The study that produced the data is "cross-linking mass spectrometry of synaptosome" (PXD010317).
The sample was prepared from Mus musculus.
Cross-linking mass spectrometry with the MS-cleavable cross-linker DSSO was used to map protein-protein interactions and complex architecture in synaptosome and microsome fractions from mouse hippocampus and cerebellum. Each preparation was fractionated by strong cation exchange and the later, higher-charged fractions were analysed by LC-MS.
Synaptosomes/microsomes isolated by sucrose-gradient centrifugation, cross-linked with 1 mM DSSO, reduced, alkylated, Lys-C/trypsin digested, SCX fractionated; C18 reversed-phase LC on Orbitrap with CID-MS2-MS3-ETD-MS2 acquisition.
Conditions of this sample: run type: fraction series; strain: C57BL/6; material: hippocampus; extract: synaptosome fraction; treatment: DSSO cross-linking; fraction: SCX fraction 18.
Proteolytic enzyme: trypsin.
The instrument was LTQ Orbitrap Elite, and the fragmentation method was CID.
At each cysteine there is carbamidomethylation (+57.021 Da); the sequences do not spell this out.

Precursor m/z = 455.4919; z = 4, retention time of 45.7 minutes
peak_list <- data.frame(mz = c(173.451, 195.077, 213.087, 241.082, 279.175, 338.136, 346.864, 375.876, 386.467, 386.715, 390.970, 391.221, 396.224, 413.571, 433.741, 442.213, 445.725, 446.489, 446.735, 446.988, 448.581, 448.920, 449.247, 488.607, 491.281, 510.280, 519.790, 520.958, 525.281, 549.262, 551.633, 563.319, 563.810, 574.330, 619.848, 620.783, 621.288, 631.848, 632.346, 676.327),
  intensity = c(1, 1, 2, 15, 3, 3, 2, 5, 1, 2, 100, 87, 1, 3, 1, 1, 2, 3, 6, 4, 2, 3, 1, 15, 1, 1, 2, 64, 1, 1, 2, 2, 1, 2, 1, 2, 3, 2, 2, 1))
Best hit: EEPPQLSGPEAGRKPAR
Probability: 0.90
Close rivals: nothing close
PTMs: none
Formula: C77H127N25O26
Calculated mass: 1817.9384 Da
Error: +0.0 ppm
Share of listed intensity explained: 86%
Cleavages seen: 6 of 16
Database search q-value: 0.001
Source protein: Protein PRRC2A (Prrc2a, Q7TSC1)
Location: 891-907
Protein's organism: Mus musculus
Observed mass: 1817.938 Da
Order not shown by the fragments: P4-Q5, P9-R17
Ion assignments:
491.281 → y9²⁺
519.790 → y10²⁺
346.864 → y10³⁺
563.319 → y11²⁺
375.876 → y11³⁺
619.848 → y12²⁺
413.571 → y12³⁺
488.607 → y14³⁺
520.958 → y15³⁺
390.970 → y15⁴⁺
241.082 → b2-H2O
338.136 → b3-H2O
676.327 → b6-H2O
391.221 → y15⁴⁺ isotope